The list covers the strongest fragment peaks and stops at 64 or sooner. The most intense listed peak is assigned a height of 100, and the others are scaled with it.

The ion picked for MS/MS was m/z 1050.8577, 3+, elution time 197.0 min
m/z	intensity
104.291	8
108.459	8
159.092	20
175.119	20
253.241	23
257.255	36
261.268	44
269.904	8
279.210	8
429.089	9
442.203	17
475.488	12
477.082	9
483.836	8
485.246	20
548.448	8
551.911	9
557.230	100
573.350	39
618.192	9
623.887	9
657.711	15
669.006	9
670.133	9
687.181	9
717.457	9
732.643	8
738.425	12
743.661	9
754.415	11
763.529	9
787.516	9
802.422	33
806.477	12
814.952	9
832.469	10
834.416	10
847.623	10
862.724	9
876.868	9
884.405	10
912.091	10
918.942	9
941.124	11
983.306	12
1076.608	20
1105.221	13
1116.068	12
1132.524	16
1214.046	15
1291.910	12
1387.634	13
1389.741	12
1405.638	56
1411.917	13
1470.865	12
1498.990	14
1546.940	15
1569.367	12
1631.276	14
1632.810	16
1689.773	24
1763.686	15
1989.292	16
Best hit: [Acetyl]-AGRDDPGK[TMT6plex]FFVGNLSWNTDNDVLWR
P(correct): 0.90
Chemical formula: C139[13C]4H209N38[15N]O42; Error: -0.3 ppm; Cleavages seen: 9 of 24; Species: Mytilus galloprovincialis
Annotated peaks:
b5	557.230
y11	1405.638
y4	573.350
y6	802.422
y14	1689.773
y1	175.119
Imm-W	159.092
b4	442.203
b13	1632.810
y9	1132.524
y11-H2O	1387.634
int(PGK[TMT6plex]FF)	806.477

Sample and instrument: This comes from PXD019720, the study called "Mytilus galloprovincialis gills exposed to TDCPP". The material is from Mytilus galloprovincialis. Recorded for this sample: run type: fraction series; material: gills; mixed conditions: control, solvent control (acetone) and TDCPP 10 µg/L at 7 and 28 days; extract: high pH reversed-phase peptide fraction; fraction: fraction 8. Enzyme used for proteolysis: trypsin. Acquisition instrument: LTQ Orbitrap Elite.